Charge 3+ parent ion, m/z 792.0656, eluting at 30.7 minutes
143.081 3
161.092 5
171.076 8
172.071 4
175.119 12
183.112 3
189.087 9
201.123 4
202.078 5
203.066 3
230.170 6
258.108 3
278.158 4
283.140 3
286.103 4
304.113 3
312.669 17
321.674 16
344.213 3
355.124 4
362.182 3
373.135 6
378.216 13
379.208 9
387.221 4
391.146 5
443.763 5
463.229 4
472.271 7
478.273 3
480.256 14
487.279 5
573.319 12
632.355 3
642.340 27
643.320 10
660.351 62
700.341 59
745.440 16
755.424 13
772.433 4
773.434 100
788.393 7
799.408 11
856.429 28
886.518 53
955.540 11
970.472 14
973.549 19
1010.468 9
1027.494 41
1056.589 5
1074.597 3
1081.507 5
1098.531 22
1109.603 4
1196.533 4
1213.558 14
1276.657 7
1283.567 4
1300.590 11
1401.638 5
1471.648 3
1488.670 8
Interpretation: [TMT6plex]-NQTSIISTSDAGNGVGYTGFR
Probability correct: 0.99
PTMs: a TMT 6/10/11-plex tag on the N-terminus | Error: -0.6 ppm | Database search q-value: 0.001 | Measured neutral mass: 2373.175 Da | Order taken from the database: G19-F20
Interpreted peaks: internal-TS-CO at 161.092; internal-TS-H2O at 171.076; internal-GN at 172.071; y1 at 175.119; internal-SI-H2O at 183.112; internal-TS at 189.087; internal-SI at 201.123; internal-SD at 203.066; cleaved tag at 230.170; internal-TSD-H2O at 286.103; internal-TSD at 304.113; b1 at 344.213; y3-NH3 at 362.182; y3 at 379.208; internal-STSD at 391.146; y4-NH3 at 463.229; b2 at 472.271; y4 at 480.256; b3 at 573.319; a4 at 632.355; b4-H2O at 642.340; y5 at 643.320; b4 at 660.351; y6 at 700.341; a5 at 745.440; b5-H2O at 755.424; b5 at 773.434; y7 at 799.408; y8 at 856.429; b6 at 886.518; b7-H2O at 955.540; y9 at 970.472; b7 at 973.549; y10-NH3 at 1010.468; y10 at 1027.494; b8-H2O at 1056.589; b8 at 1074.597; y11-NH3 at 1081.507; y11 at 1098.531; y12-NH3 at 1196.533; y12 at 1213.558; b10 at 1276.657; y13-NH3 at 1283.567; y13 at 1300.590; y14 at 1401.638; y15-NH3 at 1471.648; y15 at 1488.670

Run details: Source species: Chryseobacterium sp. P567. Experimental condition: strain: WX1; material: cells; time: 24 h; medium: doxycycline degradation medium. Proteolysis was carried out with trypsin. The mass spectrometer used was Orbitrap Exploris 480, with HCD as the fragmentation method.